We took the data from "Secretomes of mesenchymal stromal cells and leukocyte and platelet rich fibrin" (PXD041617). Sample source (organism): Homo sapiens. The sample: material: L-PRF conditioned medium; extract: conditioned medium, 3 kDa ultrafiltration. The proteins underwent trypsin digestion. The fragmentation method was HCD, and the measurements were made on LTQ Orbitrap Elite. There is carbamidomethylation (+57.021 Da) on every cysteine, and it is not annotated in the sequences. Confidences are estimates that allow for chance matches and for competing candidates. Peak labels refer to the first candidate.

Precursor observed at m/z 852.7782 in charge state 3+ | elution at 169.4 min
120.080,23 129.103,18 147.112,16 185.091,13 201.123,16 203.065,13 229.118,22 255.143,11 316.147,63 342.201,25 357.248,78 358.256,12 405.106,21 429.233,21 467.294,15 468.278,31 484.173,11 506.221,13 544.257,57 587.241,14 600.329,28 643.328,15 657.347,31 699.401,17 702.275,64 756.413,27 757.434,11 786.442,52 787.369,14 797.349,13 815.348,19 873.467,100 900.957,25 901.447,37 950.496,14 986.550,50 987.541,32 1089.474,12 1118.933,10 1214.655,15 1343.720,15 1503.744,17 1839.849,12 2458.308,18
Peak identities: y1+ at 147.112, y3+ at 357.248, y5+ at 600.329, y6+ at 699.401, y7+ at 786.442, y8+ at 873.467, y9+ at 986.550, y11+ at 1214.655, y12+ at 1343.720, y13+ at 1503.744, y16++ at 900.957, y17++ at 950.496, b2+ at 203.065, b3+ at 316.147, b4+ at 429.233, b5+ at 544.257, b6+ at 657.347, b7+ at 756.413, y1-H2O+ at 129.103, y4-H2O+ at 467.294, y4-NH3+ at 468.278, internal PS at 185.091, internal SL at 201.123, internal DL at 229.118, internal DLI at 342.201, internal CED at 405.106, internal PSLCED at 702.275
Peptide candidates:
1) SDLIDLVPSLCEDLLSSVDQPLK (confidence 99%)
Mods: only the fixed ones
Precursor mass error: +3.4 ppm
Matched intensity: 76%
Protein match: F-actin-capping protein subunit beta (CAPZB, P47756)
Protein positions: 26-48
Order taken from the database: S1-D2, P8-L10, D13-L14, D19-Q20, P21-L22